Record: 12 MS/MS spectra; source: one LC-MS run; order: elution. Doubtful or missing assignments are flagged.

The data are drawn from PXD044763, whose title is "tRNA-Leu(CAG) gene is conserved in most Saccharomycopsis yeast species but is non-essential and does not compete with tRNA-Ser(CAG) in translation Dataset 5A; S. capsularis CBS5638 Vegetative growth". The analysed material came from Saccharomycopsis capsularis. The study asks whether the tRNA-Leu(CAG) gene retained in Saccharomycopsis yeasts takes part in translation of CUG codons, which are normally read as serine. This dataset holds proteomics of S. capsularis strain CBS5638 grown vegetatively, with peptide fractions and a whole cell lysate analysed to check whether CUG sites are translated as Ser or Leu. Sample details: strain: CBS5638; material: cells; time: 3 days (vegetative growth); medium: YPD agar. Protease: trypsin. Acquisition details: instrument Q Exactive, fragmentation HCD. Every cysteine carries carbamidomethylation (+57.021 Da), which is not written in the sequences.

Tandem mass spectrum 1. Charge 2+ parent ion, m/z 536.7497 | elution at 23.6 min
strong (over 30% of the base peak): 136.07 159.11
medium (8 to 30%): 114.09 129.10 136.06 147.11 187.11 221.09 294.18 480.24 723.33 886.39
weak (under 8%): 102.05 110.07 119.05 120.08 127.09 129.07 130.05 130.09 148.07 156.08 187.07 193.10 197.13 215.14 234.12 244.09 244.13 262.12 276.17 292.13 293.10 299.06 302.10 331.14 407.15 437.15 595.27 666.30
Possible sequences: none found

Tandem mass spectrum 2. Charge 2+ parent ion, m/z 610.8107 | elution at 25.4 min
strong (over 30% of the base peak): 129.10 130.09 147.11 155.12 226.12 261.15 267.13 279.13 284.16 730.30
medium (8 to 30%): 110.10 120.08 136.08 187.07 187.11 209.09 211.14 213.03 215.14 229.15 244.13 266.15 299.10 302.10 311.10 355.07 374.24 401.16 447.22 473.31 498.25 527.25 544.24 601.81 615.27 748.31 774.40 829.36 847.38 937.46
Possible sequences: {"[Delta:H(2)C(2)]-EKYDADVLNK": 0.90}
Ions assigned:
129.10  y1-H2O
130.09  y1-NH3
136.08  immonium Y
147.11  y1
187.07  int. DA
244.13  y2-NH3
261.15  y2
266.15  b2-H2O
267.13  b2-NH3
284.16  b2
302.10  int. DAD
374.24  y3
401.16  int. DADV
447.22  b3
473.31  y4
544.24  b4-H2O
601.81  prec-H2O^2
615.27  b5-H2O
730.30  b6-H2O
748.31  b6
774.40  y7
847.38  b7
937.46  y8

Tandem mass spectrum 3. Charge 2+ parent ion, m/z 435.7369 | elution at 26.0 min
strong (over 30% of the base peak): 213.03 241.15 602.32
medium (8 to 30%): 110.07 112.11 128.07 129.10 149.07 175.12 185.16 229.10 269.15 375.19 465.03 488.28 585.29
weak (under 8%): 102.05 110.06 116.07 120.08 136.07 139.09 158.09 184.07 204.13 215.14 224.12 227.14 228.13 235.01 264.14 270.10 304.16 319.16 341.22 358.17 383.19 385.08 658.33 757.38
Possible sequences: {"[Delta:H(2)C(2)]-LENLAER": 0.65, "anything else": 0.35}
Ions assigned:
102.05  immonium E
112.11  a1
158.09  y1-NH3
175.12  y1
241.15  a2
269.15  b2
304.16  y2
358.17  y3-NH3
375.19  y3
383.19  b3
488.28  y4
585.29  y5-NH3
602.32  y5

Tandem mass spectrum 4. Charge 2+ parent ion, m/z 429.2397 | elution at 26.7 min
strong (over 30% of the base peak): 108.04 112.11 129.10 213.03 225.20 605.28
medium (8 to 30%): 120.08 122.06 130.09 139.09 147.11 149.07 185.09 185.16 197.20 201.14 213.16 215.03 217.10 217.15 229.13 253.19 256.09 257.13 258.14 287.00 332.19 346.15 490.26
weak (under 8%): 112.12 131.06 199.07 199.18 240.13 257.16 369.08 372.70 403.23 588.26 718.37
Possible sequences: {"[Delta:H(2)C(2)]-ILDSAGQK": 0.85, "anything else": 0.15}
Ions assigned:
112.11  a1
129.10  y1-H2O
130.09  y1-NH3
147.11  y1
225.20  a2
253.19  b2
257.16  y2-H2O
258.14  y2-NH3
332.19  y3
403.23  y4
490.26  y5
588.26  y6-NH3
605.28  y6
718.37  y7

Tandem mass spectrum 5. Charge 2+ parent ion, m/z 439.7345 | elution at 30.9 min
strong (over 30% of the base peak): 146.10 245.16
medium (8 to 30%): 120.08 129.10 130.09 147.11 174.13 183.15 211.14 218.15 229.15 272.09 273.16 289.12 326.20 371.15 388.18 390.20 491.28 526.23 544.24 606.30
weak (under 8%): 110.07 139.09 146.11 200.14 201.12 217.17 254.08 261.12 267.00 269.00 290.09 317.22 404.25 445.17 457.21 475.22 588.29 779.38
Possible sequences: no reliable match

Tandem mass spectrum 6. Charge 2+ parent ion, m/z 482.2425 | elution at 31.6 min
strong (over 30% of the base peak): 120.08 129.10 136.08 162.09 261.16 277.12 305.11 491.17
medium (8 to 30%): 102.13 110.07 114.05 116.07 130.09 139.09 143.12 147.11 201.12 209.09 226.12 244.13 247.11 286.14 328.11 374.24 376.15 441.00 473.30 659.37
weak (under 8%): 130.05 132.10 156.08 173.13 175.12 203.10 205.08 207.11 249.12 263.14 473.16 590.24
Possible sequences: {"[Delta:H(2)C(2)]-YDADVLNK": 0.90}
Ions assigned:
129.10  y1-H2O
130.09  y1-NH3
136.08  immonium Y
147.11  y1
162.09  a1
244.13  y2-NH3
261.16  y2
277.12  a2
286.14  int. ADV
305.11  b2
374.24  y3
376.15  b3
473.16  b4-H2O
473.30  y4
491.17  b4
590.24  b5
659.37  y6

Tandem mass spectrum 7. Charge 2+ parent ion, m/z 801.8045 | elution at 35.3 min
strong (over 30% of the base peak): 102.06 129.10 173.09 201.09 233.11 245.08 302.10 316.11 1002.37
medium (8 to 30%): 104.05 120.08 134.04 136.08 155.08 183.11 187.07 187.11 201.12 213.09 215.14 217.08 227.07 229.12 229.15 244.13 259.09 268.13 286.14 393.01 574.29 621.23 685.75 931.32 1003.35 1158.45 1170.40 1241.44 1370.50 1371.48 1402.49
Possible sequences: {"AEDEGVAESAMEEVD, carrying a sodium ion in place of a proton (+21.982 Da) at an undetermined site": 0.90}
Ions assigned:
102.06  immonium E
104.05  immonium M
134.04  y1
173.09  a2
187.07  int. EG
201.09  b2
201.12  int. EV-CO
217.08  int. ED-CO
227.07  int. ED-H2O
229.12  int. EV
233.11  y2
245.08  int. ED
259.09  int. EE
268.13  int. EGV-H2O
286.14  int. EGV
302.10  int. DEG
316.11  b3
1002.37  y9
1158.45  y11
1370.50  b13

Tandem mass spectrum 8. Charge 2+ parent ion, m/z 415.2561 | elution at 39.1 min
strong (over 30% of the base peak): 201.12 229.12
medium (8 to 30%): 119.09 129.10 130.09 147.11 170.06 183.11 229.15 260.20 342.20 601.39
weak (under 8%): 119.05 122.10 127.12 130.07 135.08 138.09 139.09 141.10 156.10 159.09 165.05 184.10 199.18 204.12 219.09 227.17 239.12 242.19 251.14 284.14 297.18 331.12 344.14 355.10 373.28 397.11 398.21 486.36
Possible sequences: unidentified

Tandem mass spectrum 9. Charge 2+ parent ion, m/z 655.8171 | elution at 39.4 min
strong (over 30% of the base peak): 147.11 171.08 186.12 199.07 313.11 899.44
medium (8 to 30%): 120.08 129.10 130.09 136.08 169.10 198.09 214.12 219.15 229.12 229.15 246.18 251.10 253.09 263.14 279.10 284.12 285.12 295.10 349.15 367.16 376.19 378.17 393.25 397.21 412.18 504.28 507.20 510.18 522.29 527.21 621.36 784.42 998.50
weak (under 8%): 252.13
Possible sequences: {"[Delta:H(2)C(2)]-DGNVDYVEFVK": 0.90}
Ions assigned:
120.08  immonium F
129.10  y1-H2O
130.09  y1-NH3
136.08  immonium Y
147.11  y1
171.08  a2
186.12  int. NV-CO
199.07  b2
214.12  int. NV
229.12  int. VE
229.15  y2-NH3
246.18  y2
251.10  int. DY-CO
263.14  int. YV
279.10  int. DY
285.12  a3
295.10  b3-H2O
313.11  b3
376.19  int. VEF
378.17  int. VDY
393.25  y3
412.18  b4
504.28  y4-H2O
507.20  int. DYVE
510.18  b5-NH3
522.29  y4
527.21  b5
621.36  y5
784.42  y6
899.44  y7
998.50  y8

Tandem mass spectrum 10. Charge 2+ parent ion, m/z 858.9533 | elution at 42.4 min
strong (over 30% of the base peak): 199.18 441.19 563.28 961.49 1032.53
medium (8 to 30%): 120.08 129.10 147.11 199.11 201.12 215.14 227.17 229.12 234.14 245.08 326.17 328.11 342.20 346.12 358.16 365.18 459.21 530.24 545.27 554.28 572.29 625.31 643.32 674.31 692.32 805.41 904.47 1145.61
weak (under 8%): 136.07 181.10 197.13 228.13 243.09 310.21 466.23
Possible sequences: no reliable match

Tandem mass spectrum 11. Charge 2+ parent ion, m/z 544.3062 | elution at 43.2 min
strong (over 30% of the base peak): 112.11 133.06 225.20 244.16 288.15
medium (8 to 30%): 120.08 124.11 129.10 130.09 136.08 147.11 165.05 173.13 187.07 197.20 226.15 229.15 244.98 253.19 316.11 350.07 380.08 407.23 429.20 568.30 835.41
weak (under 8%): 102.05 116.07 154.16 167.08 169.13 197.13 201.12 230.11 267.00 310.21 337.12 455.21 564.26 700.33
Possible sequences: {"[Delta:H(2)C(2)]-LLGEELYPK": 0.90}
Ions assigned:
102.05  immonium E
112.11  a1
129.10  y1-H2O
130.09  y1-NH3
136.08  immonium Y
147.11  y1
187.07  int. GE
225.20  a2
226.15  y2-H2O
244.16  y2
253.19  b2
310.21  b3
316.11  int. GEE
407.23  y3
429.20  int. LGEE
568.30  b5
835.41  y7

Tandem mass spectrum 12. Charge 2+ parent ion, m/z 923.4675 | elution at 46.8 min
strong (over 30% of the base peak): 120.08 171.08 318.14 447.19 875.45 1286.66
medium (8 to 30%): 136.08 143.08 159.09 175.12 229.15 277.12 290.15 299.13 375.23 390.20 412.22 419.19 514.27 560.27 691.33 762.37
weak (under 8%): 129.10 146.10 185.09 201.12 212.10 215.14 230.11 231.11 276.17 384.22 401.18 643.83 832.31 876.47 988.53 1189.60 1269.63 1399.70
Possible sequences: {"[Delta:H(2)C(2)]-SGFELPANIISNSDVTR": 0.90}
Ions assigned:
120.08  immonium F
143.08  a2
171.08  b2
175.12  y1
201.12  int. IS
276.17  y2
277.12  int. FE
290.15  a3
318.14  b3
375.23  y3
390.20  int. FEL
419.19  a4
447.19  b4
560.27  b5
643.83  y12^2
691.33  y6
1269.63  b12
1286.66  y12